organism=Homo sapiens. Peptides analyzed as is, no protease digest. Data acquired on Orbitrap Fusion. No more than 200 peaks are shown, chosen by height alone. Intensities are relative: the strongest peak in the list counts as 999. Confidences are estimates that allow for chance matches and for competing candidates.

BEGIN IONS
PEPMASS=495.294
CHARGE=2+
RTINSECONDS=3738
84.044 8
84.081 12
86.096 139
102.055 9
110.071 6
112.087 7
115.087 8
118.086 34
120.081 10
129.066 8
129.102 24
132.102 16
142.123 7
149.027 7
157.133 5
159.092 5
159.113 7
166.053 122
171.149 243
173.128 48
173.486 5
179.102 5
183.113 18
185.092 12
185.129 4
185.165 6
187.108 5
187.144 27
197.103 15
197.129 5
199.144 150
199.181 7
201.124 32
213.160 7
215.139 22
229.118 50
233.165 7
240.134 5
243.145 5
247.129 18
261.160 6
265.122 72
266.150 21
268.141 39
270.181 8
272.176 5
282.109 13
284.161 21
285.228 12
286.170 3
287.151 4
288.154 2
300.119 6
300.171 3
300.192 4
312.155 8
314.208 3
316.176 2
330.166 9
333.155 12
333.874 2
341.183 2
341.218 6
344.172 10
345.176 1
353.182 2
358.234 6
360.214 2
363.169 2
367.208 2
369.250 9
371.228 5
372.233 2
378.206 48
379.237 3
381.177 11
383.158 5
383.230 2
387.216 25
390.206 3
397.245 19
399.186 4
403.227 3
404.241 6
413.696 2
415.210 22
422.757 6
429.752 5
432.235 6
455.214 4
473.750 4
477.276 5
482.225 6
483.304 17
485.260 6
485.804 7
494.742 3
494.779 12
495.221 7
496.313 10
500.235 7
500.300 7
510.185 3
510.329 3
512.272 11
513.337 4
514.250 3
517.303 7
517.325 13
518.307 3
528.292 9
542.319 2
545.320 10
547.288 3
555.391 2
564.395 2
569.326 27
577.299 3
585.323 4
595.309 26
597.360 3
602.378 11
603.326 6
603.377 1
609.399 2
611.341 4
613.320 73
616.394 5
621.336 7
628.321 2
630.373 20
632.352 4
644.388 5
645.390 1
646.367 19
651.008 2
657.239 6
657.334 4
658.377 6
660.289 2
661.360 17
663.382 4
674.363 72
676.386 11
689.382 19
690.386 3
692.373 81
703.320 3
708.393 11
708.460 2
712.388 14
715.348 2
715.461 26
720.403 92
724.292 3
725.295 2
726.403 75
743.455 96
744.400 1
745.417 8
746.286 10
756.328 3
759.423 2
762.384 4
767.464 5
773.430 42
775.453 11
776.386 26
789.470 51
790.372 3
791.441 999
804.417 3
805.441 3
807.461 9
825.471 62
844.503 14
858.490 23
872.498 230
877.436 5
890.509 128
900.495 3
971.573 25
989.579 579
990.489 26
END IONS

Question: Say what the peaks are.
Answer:
- 84.044: Imm-E-H2O
- 86.096: Imm-L/I
- 102.055: Imm-E
- 112.087: Imm-R-NH3
- 118.086: y1
- 120.081: Imm-F
- 129.066: internal AG
- 171.149: a2
- 199.144: b2
- 229.118: y2-H2O
- 233.165: internal FI-CO
- 247.129: y2
- 261.160: internal FI
- 270.181: b3
- 360.214: y3
- 387.216: y7-H2O²⁺
- 432.235: internal AGRF
- 483.304: b5
- 602.378: a6
- 603.377: a6 isotope
- 630.373: b6
- 663.382: y5
- 715.461: a7
- 720.403: y6
- 743.455: b7
- 773.430: y7-H2O
- 791.441: y7
- 844.503: a8
- 872.498: b8
- 890.509: y8
- 989.579: prec

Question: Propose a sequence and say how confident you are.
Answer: VVAGRFIEV (0.99)

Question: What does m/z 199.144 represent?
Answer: The peak at m/z 199.144 belongs to b2, i.e. the first 2 residues (VV), charge 1+.